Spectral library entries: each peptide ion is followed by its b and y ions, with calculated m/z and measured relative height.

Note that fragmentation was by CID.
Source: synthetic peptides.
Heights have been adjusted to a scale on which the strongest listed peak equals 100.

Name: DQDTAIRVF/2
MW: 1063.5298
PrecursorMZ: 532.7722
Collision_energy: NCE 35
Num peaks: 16
166.086 23 y1
244.093 15 b2
265.155 15 y2
267.674 2 y4^2+
359.120 10 b3
400.698 22 b7^2+
421.256 48 y3
450.233 100 b8^2+
460.167 16 b4
475.259 3 y8^2+
605.377 20 y5
644.289 20 b6
706.425 15 y6
800.390 26 b7
821.452 40 y7
899.458 45 b8

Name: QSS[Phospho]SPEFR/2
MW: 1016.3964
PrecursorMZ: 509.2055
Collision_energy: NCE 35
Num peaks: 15
175.119 12 y1
274.645 13 y4^2+
318.161 1 y5^2+
322.187 35 y2
383.096 4 b3
401.660 8 y6^2+
445.176 10 y7^2+
451.230 65 y3
470.128 17 b4
548.283 100 y4
567.181 2 b5
635.315 8 y5
696.224 7 b6
843.292 5 b7
889.345 2 y7

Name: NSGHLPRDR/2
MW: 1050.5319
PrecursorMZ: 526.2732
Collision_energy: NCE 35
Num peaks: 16
175.119 36 y1
255.127 5 b5^2+
272.154 2 y4^2+
290.146 5 y2
396.163 17 b4
397.225 10 y6^2+
425.736 19 y7^2+
439.217 7 b8^2+
446.247 5 y3
469.252 21 y8^2+
509.247 60 b5
543.300 12 y4
606.299 2 b6
656.384 5 y5
762.401 5 b7
877.427 100 b8

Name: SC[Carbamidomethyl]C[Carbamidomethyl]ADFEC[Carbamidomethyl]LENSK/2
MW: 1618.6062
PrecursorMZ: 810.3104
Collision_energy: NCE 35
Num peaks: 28
234.145 4 y2
248.070 12 b2
348.188 41 y3
375.676 1 y6^2+
408.101 22 b3
440.197 1 y7^2+
477.230 49 y4
479.138 18 b4
513.732 4 y8^2+
571.245 2 y9^2+
590.314 40 y5
594.165 34 b5
606.764 2 y10^2+
686.779 59 y11^2+
741.233 36 b6
750.345 100 y6
766.794 13 y12^2+
870.276 36 b7
879.388 94 y7
1026.456 83 y8
1030.306 18 b8
1141.483 88 y9
1143.390 29 b9
1212.520 49 y10
1272.433 36 b10
1372.551 68 y11
1386.476 18 b11
1473.508 14 b12

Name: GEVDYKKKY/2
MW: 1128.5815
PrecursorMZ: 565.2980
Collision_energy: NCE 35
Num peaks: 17
182.081 2 y1
187.071 10 b2
286.140 4 b3
310.176 14 y2
365.218 10 y5^2+
401.167 7 b4
422.732 7 y6^2+
438.271 11 y3
472.266 56 y7^2+
474.761 100 b8^2+
536.787 5 y8^2+
692.325 3 b6
729.429 21 y5
820.420 18 b7
844.456 20 y6
943.525 7 y7
948.515 4 b8

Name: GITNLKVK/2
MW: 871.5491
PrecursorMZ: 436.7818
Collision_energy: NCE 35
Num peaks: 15
147.113 8 y1
171.113 17 b2
244.184 2 y4^2+
246.181 10 y2
272.160 7 b3
351.729 80 y6^2+
374.276 11 y3
386.203 2 b4
408.271 6 y7^2+
487.360 13 y4
499.287 8 b5
601.403 27 y5
627.382 3 b6
702.451 100 y6
726.451 22 b7